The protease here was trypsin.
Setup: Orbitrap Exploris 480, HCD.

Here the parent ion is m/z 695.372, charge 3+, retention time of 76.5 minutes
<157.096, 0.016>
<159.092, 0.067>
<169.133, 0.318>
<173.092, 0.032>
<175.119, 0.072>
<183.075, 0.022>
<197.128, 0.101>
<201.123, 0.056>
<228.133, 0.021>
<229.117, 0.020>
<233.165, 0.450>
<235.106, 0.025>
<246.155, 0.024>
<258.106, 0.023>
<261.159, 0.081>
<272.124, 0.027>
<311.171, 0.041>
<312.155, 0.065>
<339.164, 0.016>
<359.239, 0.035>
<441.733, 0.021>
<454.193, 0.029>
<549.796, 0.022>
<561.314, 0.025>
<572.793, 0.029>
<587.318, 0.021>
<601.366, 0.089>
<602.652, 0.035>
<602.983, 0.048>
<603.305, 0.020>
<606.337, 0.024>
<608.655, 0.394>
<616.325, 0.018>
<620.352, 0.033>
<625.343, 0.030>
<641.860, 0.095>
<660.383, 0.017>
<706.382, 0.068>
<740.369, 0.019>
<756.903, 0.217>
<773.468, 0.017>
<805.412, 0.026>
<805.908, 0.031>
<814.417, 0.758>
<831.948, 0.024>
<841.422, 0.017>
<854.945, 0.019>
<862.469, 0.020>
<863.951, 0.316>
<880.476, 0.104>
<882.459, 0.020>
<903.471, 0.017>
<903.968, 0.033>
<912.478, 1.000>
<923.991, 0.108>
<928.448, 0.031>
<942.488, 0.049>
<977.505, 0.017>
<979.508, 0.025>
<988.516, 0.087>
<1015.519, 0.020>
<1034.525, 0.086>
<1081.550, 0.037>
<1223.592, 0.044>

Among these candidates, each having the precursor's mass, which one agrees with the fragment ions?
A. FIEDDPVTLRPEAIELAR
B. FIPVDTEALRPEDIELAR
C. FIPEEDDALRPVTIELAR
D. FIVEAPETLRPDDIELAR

The peptide is FIPVDTEALRPEDIELAR (B).

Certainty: confident
Interpreted peaks: [(912.48, "y16^2"), (814.42, "y14^2"), (233.17, "a2"), (608.66, "y16^3"), (169.13, "PV-28 internal"), (863.95, "y15^2"), (756.90, "y13^2"), (197.13, "PV internal"), (641.86, "y11^2"), (601.37, "y5"), (261.16, "b2"), (175.12, "y1"), (706.38, "y12^2"), (312.16, "PVD internal"), (201.12, "DI-28 internal"), (942.49, "y8"), (359.24, "y3"), (903.97, "y16-17^2"), (805.91, "y14-17^2"), (805.41, "y14-18^2"), (246.16, "y2"), (606.34, "y10^2"), (549.80, "y9^2"), (229.12, "DI internal"), (854.95, "y15-18^2"), (903.47, "y16-18^2")]